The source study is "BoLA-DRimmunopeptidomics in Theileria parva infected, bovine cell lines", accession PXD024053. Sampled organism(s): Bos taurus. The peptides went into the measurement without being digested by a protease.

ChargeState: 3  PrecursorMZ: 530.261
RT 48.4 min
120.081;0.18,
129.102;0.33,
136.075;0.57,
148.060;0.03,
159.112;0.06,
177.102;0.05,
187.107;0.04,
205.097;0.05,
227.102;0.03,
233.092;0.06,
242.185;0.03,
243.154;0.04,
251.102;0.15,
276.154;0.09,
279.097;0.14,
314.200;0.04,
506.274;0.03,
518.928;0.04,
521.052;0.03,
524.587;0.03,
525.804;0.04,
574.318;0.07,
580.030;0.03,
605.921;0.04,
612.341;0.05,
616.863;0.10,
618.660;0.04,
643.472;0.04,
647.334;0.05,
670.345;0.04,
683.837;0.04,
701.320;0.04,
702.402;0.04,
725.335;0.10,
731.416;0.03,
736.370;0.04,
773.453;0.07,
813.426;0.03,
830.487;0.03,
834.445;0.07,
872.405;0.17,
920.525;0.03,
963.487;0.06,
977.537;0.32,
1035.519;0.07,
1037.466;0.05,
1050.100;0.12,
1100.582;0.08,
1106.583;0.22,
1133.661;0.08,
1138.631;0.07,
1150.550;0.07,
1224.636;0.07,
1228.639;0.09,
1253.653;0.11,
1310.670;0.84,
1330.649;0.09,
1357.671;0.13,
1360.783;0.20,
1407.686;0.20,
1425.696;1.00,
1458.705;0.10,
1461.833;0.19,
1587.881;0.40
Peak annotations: y13 (1425.696); y12 (1310.670); Y immonium (136.075); y9 (977.537); y10 (1106.583); y13-H2O (1407.686); F immonium (120.081); a2 (251.102); b2 (279.097); y11 (1253.653); y2 (276.154); y7 (773.453); y5 (574.318); int. GF-CO (177.102); int. GF (205.097); p-NH3^3 (524.587); y1 (148.060); y8 (920.525); int. IK (242.185)
Suggested sequence: YDGFEGFAKGQIKE
Posterior probability: 0.99
PTMs: none
Elemental formula: C73H105N17O23
Monoisotopic mass: 1587.7569 Da
Intensity explained: 54%
Backbone bonds with an ion: 10 of 13
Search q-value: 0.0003
From protein: ATP-dependent 6-phosphofructokinase (PFKP, E1BCW3)
Protein's organism: Bos taurus